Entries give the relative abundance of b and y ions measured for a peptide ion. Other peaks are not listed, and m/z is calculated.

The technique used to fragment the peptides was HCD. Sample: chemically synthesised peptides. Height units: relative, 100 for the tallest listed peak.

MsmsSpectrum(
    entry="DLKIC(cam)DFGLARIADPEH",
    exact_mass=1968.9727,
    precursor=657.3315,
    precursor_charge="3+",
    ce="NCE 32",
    ms2=[(156.077, 100, "y1"), (229.118, 6, "b2"), (249.103, 1, "y4^2"), (285.119, 6, "y2"), (357.213, 9, "b3"), (382.172, 64, "y3"), (454.733, 1, "y8^2"), (470.297, 18, "b4"), (497.199, 4, "y4"), (539.786, 2, "y10^2"), (568.236, 2, "y5"), (613.320, 17, "y11^2"), (630.328, 3, "b5"), (645.337, 2, "b11^2"), (670.833, 6, "y12^2"), (737.398, 8, "b13^2"), (745.355, 6, "b6"), (750.849, 39, "y13^2"), (794.911, 34, "b14^2"), (807.391, 36, "y14^2"), (837.421, 1, "y7"), (871.438, 10, "y15^2"), (907.959, 9, "b16^2"), (908.458, 13, "y8"), (1021.543, 1, "y9"), (1078.564, 2, "y10"), (1225.632, 1, "y11")]
)

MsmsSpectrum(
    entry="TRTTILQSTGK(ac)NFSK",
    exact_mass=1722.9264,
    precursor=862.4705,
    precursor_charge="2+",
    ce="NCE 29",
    ms2=[(147.113, 31, "y1"), (234.145, 70, "y2"), (258.156, 8, "b2"), (381.213, 45, "y3"), (495.256, 32, "y4"), (573.336, 48, "b5"), (672.367, 13, "b12^2"), (686.420, 53, "b6"), (722.383, 28, "y6"), (745.902, 29, "b13^2"), (814.478, 100, "b7"), (823.431, 15, "y7"), (901.510, 15, "b8"), (910.463, 45, "y8"), (1002.558, 44, "b9"), (1038.521, 14, "y9"), (1151.605, 29, "y10"), (1229.685, 62, "b11"), (1343.728, 58, "b12"), (1490.796, 39, "b13"), (1577.828, 28, "b14")]
)

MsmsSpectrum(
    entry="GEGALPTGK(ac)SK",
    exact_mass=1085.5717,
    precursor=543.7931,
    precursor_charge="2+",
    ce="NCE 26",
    ms2=[(187.071, 7, "b2"), (234.145, 2, "y2"), (244.093, 10, "b3"), (315.130, 17, "b4"), (330.190, 8, "y6^2"), (386.732, 4, "y7^2"), (428.214, 13, "b5"), (461.272, 2, "y4"), (562.320, 2, "y5"), (659.372, 100, "y6"), (772.456, 16, "y7"), (843.493, 2, "y8"), (900.515, 9, "y9")]
)

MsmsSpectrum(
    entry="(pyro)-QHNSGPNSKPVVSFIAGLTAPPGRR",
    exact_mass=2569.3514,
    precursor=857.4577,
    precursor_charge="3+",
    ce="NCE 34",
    ms2=[(175.119, 12, "y1"), (249.098, 100, "b2"), (291.677, 3, "y5^2"), (327.196, 1, "y6^2"), (363.141, 12, "b3"), (434.262, 3, "y8^2"), (450.173, 7, "b4"), (498.291, 1, "y10^2"), (507.195, 6, "b5"), (582.347, 5, "y5"), (671.883, 3, "y13^2"), (718.290, 2, "b7"), (721.417, 2, "y14^2"), (731.857, 1, "b14^2"), (754.432, 2, "y7"), (788.399, 1, "b15^2"), (805.322, 1, "b8"), (819.478, 19, "y16^2"), (852.429, 3, "b17^2"), (883.525, 4, "y17^2"), (924.537, 2, "y9"), (927.041, 5, "y18^2"), (933.417, 2, "b9"), (995.574, 2, "y10"), (1032.589, 8, "y20^2"), (1061.100, 7, "y21^2"), (1104.616, 4, "y22^2"), (1228.607, 1, "b12")]
)

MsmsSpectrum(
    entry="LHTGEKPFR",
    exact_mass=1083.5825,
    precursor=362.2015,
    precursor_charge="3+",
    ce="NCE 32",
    ms2=[(175.119, 31, "y1"), (210.124, 26, "y3^2"), (251.150, 38, "b2"), (274.171, 3, "y4^2"), (322.187, 29, "y2"), (352.198, 4, "b3"), (367.203, 5, "y6^2"), (409.219, 3, "b4"), (417.727, 9, "y7^2"), (419.240, 100, "y3"), (486.257, 3, "y8^2"), (538.262, 2, "b5"), (547.335, 11, "y4"), (676.378, 3, "y5"), (733.399, 9, "y6"), (834.447, 6, "y7")]
)

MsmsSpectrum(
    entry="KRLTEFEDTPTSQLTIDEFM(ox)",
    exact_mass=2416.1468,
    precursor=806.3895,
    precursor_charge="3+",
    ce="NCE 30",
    ms2=[(166.053, 100, "y1"), (313.122, 53, "y2"), (442.164, 2, "y3"), (452.748, 2, "b7^2"), (510.261, 7, "b8^2"), (557.191, 5, "y4"), (560.785, 7, "b9^2"), (659.836, 4, "b11^2"), (670.275, 1, "y5"), (703.352, 4, "b12^2"), (767.381, 13, "b13^2"), (771.323, 2, "y6"), (775.446, 3, "b6"), (823.923, 14, "b14^2"), (874.447, 9, "b15^2"), (884.407, 2, "y7"), (904.489, 4, "b7"), (930.989, 6, "b16^2"), (988.502, 13, "b17^2"), (1019.516, 10, "b8"), (1053.023, 13, "b18^2"), (1120.563, 8, "b9"), (1126.558, 5, "b19^2")]
)

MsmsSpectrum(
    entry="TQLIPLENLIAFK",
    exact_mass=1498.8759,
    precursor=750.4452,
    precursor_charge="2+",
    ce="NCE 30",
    ms2=[(230.114, 52, "b2"), (294.181, 1, "y2"), (343.198, 69, "b3"), (365.218, 2, "y3"), (456.282, 9, "b4"), (478.302, 2, "y4"), (522.808, 5, "y9^2"), (591.386, 1, "y5"), (705.429, 2, "y6"), (834.472, 2, "y7"), (947.556, 1, "y8"), (1044.609, 100, "y9"), (1157.693, 11, "y10"), (1270.777, 10, "y11")]
)

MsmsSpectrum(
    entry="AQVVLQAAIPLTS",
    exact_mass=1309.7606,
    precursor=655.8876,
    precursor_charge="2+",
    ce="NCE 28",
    ms2=[(106.050, 3, "y1"), (200.103, 21, "b2"), (207.098, 29, "y2"), (299.171, 20, "b3"), (320.182, 3, "y3"), (398.240, 13, "b4"), (417.234, 100, "y4"), (511.324, 10, "b5"), (530.318, 10, "y5"), (639.382, 9, "b6"), (672.393, 2, "y7"), (710.420, 9, "b7"), (781.457, 29, "b8"), (800.451, 2, "y8"), (894.541, 27, "b9"), (913.535, 2, "y9"), (991.594, 2, "b10"), (1104.678, 2, "b11")]
)